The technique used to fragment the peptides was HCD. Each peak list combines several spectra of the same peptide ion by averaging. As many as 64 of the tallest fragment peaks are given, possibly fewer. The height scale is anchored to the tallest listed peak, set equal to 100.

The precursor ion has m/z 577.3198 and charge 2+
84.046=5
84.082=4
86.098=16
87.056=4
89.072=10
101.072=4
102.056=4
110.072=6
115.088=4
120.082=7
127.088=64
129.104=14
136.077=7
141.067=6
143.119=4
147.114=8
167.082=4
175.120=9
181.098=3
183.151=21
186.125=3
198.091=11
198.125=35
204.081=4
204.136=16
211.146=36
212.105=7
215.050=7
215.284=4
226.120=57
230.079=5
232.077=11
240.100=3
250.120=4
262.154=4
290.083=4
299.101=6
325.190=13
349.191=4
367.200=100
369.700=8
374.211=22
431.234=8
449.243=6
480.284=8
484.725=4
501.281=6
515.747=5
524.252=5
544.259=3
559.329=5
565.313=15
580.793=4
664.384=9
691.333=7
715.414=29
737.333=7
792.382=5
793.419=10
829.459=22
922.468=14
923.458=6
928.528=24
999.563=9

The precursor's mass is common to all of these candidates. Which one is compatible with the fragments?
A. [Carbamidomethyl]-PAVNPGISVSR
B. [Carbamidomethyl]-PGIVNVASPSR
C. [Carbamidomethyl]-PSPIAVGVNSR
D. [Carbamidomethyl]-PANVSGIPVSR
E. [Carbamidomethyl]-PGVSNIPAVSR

Candidate A.

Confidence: 99%
Identified fragments: 175.120 = y1, 262.154 = y2, 715.414 = y7, 829.459 = y8, 928.528 = y9, 999.563 = y10, 226.120 = b2, 325.190 = b3, 793.419 = b8, 127.088 = a1, 198.125 = a2, 86.098 = imm. L/I, 87.056 = imm. N